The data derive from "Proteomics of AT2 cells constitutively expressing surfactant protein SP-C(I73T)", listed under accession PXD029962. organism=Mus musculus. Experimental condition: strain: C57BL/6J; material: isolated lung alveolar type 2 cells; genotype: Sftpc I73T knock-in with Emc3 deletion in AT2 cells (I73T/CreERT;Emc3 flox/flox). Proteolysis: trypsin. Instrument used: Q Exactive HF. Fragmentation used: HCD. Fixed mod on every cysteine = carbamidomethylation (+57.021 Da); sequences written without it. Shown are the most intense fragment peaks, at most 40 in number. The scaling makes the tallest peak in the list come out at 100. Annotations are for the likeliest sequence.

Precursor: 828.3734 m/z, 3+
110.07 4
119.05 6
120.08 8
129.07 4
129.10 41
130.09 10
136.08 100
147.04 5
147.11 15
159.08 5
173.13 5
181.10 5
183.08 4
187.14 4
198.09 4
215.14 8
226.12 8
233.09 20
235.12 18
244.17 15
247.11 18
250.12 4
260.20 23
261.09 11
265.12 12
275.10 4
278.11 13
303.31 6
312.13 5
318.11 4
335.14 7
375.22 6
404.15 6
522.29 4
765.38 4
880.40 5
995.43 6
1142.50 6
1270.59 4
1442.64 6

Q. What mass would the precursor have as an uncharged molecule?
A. Using (m/z − 1.00728) × 3, the mass is 2482.098 Da.

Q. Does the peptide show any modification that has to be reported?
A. Nope.

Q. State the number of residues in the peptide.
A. Number of residues: 22.

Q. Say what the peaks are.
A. 136.08 is Imm-Y, 129.10 is y1-H2O+, 260.20 is y2+, 147.11 is y1+, 278.11 is b2+, 261.09 is b2-NH3+, 130.09 is y1-NH3+, 120.08 is Imm-F, 335.14 is b3+, 1142.50 is y9+, 1442.64 is y12+, 375.22 is y3+, 995.43 is y8+, 880.40 is y7+, 159.08 is internal-GT, 765.38 is y6+, 250.12 is a2+, 1270.59 is y10+, 522.29 is y4+, 318.11 is b3-NH3+

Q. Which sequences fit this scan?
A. YNGTGGQSIYGDKFDDENFDLK (secure)

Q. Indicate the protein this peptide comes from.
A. E3 SUMO-protein ligase RanBP2 (Ranbp2, Q9ERU9), residues 2959 to 2980.

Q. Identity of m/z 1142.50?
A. m/z 1142.50 is due to y9+, that is, the last 9 residues (FDDENFDLK), charge 1+.

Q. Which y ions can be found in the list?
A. y1, y2, y3, y4, y6, y7, y8, y9, y10 and y12.